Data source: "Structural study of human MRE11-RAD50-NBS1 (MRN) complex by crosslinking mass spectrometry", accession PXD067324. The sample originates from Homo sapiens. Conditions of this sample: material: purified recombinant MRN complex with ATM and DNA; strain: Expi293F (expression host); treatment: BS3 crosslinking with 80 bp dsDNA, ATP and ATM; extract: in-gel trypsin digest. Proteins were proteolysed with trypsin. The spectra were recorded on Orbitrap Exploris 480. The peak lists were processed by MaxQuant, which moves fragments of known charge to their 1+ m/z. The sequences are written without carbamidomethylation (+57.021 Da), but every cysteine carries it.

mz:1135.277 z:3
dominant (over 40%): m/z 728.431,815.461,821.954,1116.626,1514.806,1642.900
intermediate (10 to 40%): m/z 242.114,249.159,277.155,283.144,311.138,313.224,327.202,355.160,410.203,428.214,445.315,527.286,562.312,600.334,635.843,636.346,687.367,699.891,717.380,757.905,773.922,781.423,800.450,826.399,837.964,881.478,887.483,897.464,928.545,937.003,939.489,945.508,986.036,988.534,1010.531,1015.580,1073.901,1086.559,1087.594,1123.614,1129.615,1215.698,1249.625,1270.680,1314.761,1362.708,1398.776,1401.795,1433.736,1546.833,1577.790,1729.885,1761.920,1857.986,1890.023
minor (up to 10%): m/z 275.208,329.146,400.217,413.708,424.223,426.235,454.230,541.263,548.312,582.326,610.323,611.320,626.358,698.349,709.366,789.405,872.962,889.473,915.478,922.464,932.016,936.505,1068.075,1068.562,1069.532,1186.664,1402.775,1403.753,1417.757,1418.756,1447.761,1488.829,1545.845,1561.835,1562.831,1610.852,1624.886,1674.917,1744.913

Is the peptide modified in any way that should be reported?
Negative.

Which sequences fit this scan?
IAPTKNEQQLFYISQPGSSVVTSLSPGEAVKK [99%]

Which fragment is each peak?
275.208 -> y2, 445.315 -> y4, 728.431 -> y7, 815.461 -> y8, 928.545 -> y9, 1015.580 -> y10, 1116.626 -> y11, 1215.698 -> y12, 1314.761 -> y13, 1401.795 -> y14, 1488.829 -> y15, 1545.845 -> y16, 1642.900 -> y17, 821.954 -> y17^2, 1857.986 -> y19, 986.036 -> y20^2, 1561.835 -> y29^2, 1073.901 -> y30^3, 1010.531 -> b9, 1123.614 -> b10, 562.312 -> b10^2, 1270.680 -> b11, 635.843 -> b11^2, 1433.736 -> b12, 717.380 -> b12^2, 1546.833 -> b13, 773.922 -> b13^2, 1761.920 -> b15, 1624.886 -> y17-H2O, 1744.913 -> b15-NH3, 872.962 -> b15-NH3^2, 1086.559 -> b20-NH3^2, 1129.615 -> precursor-NH3^3, 242.114 -> internal PGS, 249.159 -> internal YI-CO, 277.155 -> internal YI, 283.144 -> internal FY-CO, 311.138 -> internal FY, 327.202 -> internal PTK, 329.146 -> internal PGSS, 355.160 -> internal PGEA, 424.223 -> internal LFY, 426.235 -> internal ISQP, 428.214 -> internal PGSSV, 454.230 -> internal PGEAV, 527.286 -> internal PGSSVV, 582.326 -> internal PGEAVK, 698.349 -> internal PTKNEQ, 636.346 -> b11^2 13C